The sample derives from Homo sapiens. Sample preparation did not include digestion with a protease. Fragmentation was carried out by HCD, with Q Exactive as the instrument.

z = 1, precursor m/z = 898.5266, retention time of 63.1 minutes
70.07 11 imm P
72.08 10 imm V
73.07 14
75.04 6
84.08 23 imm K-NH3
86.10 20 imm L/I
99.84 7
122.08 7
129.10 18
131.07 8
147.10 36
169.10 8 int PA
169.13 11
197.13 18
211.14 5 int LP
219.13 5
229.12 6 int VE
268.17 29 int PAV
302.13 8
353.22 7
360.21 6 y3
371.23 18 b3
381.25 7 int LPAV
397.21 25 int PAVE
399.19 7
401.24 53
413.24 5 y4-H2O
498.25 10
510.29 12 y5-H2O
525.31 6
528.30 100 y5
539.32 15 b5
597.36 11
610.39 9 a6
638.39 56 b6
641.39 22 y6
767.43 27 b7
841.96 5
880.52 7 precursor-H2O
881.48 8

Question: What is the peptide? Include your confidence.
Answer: KELPAVEL
Match confidence: 98%
Another precursor seems to contribute: TEAPVPVSV, 1+, precursor 898.49. Ions: 302.13 b3, 399.19 b4, 401.24 y4, 498.25 b5, 597.36 y6